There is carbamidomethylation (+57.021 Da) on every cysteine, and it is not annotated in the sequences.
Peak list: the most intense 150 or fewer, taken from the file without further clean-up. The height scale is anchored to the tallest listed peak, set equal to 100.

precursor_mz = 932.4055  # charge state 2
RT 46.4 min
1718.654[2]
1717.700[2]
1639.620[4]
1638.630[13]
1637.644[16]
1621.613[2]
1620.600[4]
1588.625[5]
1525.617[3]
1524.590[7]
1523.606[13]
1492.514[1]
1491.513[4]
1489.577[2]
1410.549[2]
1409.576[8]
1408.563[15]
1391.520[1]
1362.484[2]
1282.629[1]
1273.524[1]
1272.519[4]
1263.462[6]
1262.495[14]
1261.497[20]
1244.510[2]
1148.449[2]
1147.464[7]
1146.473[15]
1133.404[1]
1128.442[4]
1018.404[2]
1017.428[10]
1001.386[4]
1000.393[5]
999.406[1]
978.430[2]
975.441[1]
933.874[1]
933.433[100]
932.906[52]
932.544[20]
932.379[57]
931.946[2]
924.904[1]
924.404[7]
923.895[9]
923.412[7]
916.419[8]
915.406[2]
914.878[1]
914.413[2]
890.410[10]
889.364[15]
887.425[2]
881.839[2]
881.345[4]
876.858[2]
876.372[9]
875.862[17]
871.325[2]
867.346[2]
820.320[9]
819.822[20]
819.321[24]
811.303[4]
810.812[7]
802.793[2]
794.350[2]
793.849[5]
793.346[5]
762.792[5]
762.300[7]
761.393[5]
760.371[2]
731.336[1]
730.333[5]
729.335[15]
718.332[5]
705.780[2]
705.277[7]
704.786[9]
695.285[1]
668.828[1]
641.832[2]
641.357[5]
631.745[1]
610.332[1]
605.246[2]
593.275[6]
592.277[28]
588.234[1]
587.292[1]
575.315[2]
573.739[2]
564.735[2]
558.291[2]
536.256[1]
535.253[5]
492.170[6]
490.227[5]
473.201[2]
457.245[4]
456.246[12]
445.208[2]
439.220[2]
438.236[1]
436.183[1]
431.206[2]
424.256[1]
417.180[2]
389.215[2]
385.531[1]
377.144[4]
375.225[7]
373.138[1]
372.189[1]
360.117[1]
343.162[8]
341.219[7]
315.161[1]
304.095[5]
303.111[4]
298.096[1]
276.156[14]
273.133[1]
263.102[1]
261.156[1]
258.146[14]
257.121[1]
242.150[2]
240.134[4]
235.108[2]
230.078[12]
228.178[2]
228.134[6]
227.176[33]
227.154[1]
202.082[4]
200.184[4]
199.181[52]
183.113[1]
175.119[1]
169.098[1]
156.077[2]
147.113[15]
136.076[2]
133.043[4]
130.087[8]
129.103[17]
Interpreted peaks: 147.113 -> y1+, 276.156 -> y2+, 375.225 -> y3+, 535.253 -> y4+, 592.277 -> y5+, 729.335 -> y6+, 889.364 -> y7+, 1017.428 -> y8+, 1146.473 -> y9+, 573.739 -> y9++, 1261.497 -> y10+, 1408.563 -> y11+, 704.786 -> y11++, 1523.606 -> y12+, 762.300 -> y12++, 1637.644 -> y13+, 819.321 -> y13++, 875.862 -> y14++, 227.176 -> b2+, 341.219 -> b3+, 456.246 -> b4+, 975.441 -> b8+, 1489.577 -> b12+, 1717.700 -> b14+, 129.103 -> y1-H2O+, 130.087 -> y1-NH3+, 258.146 -> y2-H2O+, 436.183 -> y7-H2O++, 999.406 -> y8-H2O+, 1000.393 -> y8-NH3+, 564.735 -> y9-H2O++, 1620.600 -> y13-NH3+, 810.812 -> y13-NH3++, 867.346 -> y14-NH3++, 438.236 -> b4-H2O+, 439.220 -> b4-NH3+, 199.181 -> a2+, 923.412 -> precursor-H2O++, 923.895 -> precursor-NH3++, 202.082 -> internal ND-CO, 228.134 -> internal LN, 230.078 -> internal ND, 235.108 -> internal DF-CO, 263.102 -> internal DF, 298.096 -> internal CH, 343.162 -> internal LND, 373.138 -> internal DEQ, 377.144 -> internal NDF, 490.227 -> internal LNDF, 492.170 -> internal NDFD, 133.043 -> immonium C(cam), 200.184 -> a2+ isotope, 228.178 -> b2+ isotope, 457.245 -> b4+ isotope, 536.256 -> y4+ isotope, 593.275 -> y5+ isotope, 730.333 -> y6+ isotope, 731.336 -> y6+ 2nd isotope, 819.822 -> y13++ isotope, 820.320 -> y13++ 2nd isotope, 924.404 -> precursor-NH3++ isotope, 924.904 -> precursor-NH3++ 2nd isotope, 1262.495 -> y10+ isotope, 1409.576 -> y11+ isotope, 1621.613 -> y13-NH3+ isotope
First choice: ILNDFDEQCHGCVEK
Estimated probability: 0.90
Modified residues: only the fixed ones
Mass error: +2.0 ppm
Backbone bonds with an ion: 14 of 14
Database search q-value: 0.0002
Protein match: Mesencephalic astrocyte-derived neurotrophic factor homolog (NEMVEDRAFT_v1g84327, A7RKA3)
Organism: Nematostella vectensis

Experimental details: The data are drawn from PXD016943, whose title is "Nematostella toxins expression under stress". Sampled organism(s): Nematostella vectensis. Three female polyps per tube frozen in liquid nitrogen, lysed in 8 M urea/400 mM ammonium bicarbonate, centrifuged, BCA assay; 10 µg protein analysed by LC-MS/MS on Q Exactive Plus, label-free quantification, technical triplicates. Cleavage enzyme: trypsin. Fragmentation mode: HCD.